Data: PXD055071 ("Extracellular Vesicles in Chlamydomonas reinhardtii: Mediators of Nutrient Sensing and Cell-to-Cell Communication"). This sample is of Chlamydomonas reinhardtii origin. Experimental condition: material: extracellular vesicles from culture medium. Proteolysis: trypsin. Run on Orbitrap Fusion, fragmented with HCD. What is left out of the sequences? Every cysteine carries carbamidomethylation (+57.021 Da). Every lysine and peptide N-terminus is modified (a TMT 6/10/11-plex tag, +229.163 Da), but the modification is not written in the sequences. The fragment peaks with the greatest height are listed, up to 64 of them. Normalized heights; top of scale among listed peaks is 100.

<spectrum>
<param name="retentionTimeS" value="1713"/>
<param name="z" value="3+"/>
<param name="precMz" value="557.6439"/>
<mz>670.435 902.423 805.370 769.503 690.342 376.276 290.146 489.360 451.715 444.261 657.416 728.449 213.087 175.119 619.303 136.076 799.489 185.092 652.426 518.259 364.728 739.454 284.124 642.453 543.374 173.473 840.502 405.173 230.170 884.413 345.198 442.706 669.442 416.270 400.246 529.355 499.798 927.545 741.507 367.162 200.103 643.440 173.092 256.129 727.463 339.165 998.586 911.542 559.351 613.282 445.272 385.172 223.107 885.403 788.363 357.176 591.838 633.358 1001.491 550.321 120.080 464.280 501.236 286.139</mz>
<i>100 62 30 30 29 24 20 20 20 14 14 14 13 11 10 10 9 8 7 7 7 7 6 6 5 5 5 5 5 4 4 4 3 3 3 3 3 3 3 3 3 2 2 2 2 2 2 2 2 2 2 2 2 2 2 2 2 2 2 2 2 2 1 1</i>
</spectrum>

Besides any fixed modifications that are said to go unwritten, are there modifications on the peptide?
No, there is none to report.

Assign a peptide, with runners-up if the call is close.
DVLLVPDATLDDR 99%

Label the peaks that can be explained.
mz,ion
173.09,internal AT
175.12,y1+
185.09,internal PD-CO
213.09,internal PD
230.17,cleaved tag
284.12,internal PDA
290.15,y2+
345.20,b1+
385.17,internal PDAT
405.17,y3+
416.27,a2+
442.71,y8-H2O++
451.72,y8++
501.24,y4-NH3+
518.26,y4+
529.36,a3+
613.28,internal PDATLD
619.30,y5+
652.43,b4-H2O+
670.44,b4+
690.34,y6+
741.51,a5+
769.50,b5+
805.37,y7+
884.41,y8-H2O+
885.40,y8-NH3+
902.42,y8+
1001.49,y9+

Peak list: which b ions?
b1, b4 and b5.

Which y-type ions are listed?
y1, y2, y3, y4, y5, y6, y7, y8 and y9.

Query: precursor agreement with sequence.
The theoretical value, m/z 557.6436, yields a relative error of +0.5 ppm.